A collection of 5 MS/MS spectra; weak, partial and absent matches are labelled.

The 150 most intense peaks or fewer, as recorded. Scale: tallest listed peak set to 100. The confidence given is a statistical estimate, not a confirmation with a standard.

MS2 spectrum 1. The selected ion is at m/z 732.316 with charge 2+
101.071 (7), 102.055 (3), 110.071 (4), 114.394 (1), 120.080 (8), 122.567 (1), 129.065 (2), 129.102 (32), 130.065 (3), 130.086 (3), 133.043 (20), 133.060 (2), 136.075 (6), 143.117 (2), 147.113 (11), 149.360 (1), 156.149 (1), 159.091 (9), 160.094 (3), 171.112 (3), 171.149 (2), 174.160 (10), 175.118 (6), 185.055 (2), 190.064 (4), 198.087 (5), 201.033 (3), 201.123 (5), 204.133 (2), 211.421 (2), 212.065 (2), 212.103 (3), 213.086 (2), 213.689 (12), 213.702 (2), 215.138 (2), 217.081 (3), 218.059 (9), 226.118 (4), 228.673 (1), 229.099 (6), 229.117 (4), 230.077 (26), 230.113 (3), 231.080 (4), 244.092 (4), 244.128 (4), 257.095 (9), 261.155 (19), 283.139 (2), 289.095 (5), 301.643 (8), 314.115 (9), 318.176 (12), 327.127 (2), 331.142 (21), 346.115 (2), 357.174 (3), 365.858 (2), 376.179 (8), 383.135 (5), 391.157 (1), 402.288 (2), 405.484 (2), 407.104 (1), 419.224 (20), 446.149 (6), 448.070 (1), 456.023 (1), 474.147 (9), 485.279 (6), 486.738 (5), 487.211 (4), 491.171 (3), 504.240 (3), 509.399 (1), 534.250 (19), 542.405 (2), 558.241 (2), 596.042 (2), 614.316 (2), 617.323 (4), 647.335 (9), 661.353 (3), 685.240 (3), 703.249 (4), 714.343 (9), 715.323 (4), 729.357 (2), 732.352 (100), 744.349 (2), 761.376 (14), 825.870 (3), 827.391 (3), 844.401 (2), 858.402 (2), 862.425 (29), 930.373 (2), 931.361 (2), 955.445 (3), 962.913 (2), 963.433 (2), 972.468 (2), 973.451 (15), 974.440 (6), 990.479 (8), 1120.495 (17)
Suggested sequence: KDQDEGNEESANK (confidence 0.65); or something else (confidence 0.35)
Precursor neutral mass: 1462.617 Da
What each peak is: y1 147.113; y2 261.155; y4 419.224; b2 244.128; b4 487.211; y1-H2O 129.102; y1-NH3 130.086; b2-H2O 226.118; Imm-Q 101.071; Imm-E 102.055

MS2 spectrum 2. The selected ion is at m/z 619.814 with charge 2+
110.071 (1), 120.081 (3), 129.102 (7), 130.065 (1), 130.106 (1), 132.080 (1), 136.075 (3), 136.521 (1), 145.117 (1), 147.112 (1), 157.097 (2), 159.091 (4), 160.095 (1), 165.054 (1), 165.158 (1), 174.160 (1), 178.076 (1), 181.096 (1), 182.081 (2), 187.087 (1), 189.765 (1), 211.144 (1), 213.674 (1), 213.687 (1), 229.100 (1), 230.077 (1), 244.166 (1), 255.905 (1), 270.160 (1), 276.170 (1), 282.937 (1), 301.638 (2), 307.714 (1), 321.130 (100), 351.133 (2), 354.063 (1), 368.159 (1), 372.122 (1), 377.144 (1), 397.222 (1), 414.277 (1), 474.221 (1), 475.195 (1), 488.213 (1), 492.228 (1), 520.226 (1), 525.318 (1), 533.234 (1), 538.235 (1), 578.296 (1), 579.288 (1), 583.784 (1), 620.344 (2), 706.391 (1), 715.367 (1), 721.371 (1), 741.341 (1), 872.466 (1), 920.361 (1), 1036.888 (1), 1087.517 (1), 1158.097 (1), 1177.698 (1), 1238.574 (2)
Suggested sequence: not identified
Precursor neutral mass: 1237.613 Da

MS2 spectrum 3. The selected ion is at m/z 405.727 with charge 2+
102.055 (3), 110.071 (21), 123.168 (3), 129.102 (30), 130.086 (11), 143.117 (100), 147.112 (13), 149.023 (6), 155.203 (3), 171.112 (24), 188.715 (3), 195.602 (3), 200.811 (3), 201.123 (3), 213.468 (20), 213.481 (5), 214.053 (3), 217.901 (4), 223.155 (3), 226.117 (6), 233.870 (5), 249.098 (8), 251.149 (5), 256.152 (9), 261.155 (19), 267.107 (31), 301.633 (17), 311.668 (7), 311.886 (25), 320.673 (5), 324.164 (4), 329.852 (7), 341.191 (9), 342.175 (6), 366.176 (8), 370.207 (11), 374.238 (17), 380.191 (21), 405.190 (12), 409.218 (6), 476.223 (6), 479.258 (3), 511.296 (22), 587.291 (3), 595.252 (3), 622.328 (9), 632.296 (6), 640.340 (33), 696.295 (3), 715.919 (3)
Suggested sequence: AVEHINK (confidence 0.95)
Molecular formula: C35H59N11O11 | Calculated monoisotopic mass: 809.4396 Da | Precursor neutral mass: 809.439 Da
What each peak is: y1 147.112; y2 261.155; y3 374.238; y4 511.296; y4++ 256.152; y5 640.340; y5++ 320.673; y6++ 370.207; b2 171.112; y1-H2O 129.102; y1-NH3 130.086; y5-H2O 622.328; y5-H2O++ 311.668; a2 143.117; internal HI-CO 223.155; internal EH-H2O 249.098; internal HI 251.149; internal EH 267.107; internal VEH 366.176; internal EHI 380.191; internal VEHI 479.258; Imm-E 102.055; Imm-H 110.071

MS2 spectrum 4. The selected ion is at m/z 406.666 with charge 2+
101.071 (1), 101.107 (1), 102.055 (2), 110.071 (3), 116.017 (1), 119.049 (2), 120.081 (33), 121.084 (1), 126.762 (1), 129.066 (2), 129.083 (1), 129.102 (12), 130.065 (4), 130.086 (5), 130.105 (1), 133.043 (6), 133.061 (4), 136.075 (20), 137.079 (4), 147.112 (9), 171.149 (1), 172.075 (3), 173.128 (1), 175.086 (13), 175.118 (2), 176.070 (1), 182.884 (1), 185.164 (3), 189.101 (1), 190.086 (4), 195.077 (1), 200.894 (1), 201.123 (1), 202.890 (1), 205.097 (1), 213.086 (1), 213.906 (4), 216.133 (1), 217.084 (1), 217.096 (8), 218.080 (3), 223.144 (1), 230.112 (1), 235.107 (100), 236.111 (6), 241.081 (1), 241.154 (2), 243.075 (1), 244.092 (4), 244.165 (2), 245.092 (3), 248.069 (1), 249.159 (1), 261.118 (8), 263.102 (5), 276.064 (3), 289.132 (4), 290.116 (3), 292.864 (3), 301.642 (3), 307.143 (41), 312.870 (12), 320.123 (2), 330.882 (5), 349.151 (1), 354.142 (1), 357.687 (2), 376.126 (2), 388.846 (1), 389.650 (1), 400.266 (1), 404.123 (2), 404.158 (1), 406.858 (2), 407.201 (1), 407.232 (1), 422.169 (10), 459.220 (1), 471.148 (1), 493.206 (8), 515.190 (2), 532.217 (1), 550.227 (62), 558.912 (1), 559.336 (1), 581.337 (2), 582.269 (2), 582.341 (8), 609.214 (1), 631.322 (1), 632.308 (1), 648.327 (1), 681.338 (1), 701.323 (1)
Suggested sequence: DFGADC(+57.02)K (confidence 0.95)
Molecular formula: C33H49N9O13S | Calculated monoisotopic mass: 811.3171 Da | Precursor neutral mass: 811.317 Da
What each peak is: y1 147.112; y2 307.143; y3 422.169; y4 493.206; y5 550.227; y6++ 349.151; b2 263.102; b3 320.123; y1-H2O 129.102; y1-NH3 130.086; y2-H2O 289.132; y2-NH3 290.116; y3-H2O 404.158; y5-H2O 532.217; b2-H2O 245.092; a2 235.107; internal GA-CO 101.071; internal GA 129.066; internal FG 205.097; internal GAD 244.092; internal DC(+57.02)-CO 248.069; internal DC(+57.02) 276.064; internal GADC(+57.02) 404.123; Imm-K 101.107; Imm-F 120.081; Imm-C(cam) 133.043; Imm-F isotope 121.084; y1-H2O isotope 130.105; a2 isotope 236.111

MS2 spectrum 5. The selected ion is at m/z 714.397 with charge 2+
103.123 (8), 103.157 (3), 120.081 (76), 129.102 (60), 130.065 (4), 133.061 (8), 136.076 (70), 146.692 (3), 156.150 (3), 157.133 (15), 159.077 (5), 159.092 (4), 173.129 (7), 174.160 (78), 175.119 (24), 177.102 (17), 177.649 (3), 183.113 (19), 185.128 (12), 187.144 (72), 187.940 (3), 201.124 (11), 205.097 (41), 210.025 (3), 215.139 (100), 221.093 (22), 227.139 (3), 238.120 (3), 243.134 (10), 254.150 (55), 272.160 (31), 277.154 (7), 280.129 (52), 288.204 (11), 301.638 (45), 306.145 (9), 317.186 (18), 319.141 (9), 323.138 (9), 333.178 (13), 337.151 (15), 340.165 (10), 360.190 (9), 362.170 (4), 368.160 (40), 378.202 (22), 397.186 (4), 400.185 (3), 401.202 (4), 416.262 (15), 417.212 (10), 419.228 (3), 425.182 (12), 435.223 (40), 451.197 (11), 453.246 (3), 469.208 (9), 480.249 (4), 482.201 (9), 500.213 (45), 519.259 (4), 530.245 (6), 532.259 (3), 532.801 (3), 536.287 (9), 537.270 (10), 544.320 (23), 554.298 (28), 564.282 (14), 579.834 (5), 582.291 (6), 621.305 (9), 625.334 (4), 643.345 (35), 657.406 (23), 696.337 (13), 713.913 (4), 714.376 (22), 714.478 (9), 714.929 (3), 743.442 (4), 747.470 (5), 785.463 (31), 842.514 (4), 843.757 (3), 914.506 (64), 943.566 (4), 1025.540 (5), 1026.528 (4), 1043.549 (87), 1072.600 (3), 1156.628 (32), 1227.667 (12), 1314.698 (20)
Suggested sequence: no reliable match
Precursor neutral mass: 1426.779 Da

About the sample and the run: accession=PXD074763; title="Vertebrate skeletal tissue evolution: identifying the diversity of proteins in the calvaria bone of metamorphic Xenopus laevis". The material is from Xenopus laevis. Stage NF60 calvaria cleaned with collagenase/trypsin and dried, chondroitinase-treated, then extracted sequentially with 4 M guanidine (E1) and 0.5 M EDTA (E2). SP3 cleanup and trypsin digestion, reversed-phase nanoLC on UltiMate 3000 with Q Exactive HF-X, HCD. enzyme=trypsin. The spectra were recorded on Q Exactive HF-X. Processing: isotope clusters collapsed and converted to charge 1; other peaks left as measured.